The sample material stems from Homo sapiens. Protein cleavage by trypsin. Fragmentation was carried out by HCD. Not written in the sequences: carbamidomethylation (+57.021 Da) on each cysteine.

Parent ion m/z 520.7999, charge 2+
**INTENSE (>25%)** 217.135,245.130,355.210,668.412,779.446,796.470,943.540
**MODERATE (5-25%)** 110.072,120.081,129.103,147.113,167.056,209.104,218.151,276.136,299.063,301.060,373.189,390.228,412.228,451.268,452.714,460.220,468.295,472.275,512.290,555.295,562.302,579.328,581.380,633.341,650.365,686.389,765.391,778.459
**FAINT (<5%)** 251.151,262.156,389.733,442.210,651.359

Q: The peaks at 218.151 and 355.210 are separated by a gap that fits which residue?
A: Gap: 137.059 | Match: histidine (H) | Residue mass: 137.059

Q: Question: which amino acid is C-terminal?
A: Lysine, K.

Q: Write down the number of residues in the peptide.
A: The peptide has 9 residues.

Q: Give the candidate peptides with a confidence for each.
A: PFQSIIHAK (prob. 0.99)

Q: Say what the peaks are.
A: 110.072 Imm-H | 120.081 Imm-F | 129.103 y1-H2O | 147.113 y1 | 209.104 internal HA | 217.135 a2 | 218.151 y2 | 245.130 b2 | 251.151 internal IH | 276.136 internal FQ | 355.210 y3 | 373.189 b3 | 389.733 y7-H2O(2+) | 390.228 y7-NH3(2+) | 412.228 b7(2+) | 442.210 b4-H2O | 451.268 y4-NH3 | 460.220 b4 | 468.295 y4 | 472.275 y8(2+) | 512.290 precursor-NH3(2+) | 555.295 b5-H2O | 581.380 y5 | 668.412 y6 | 686.389 b6 | 778.459 y7-H2O | 779.446 y7-NH3 | 796.470 y7 | 943.540 y8

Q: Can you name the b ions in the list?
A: b2, b3, b4, b6 and b7.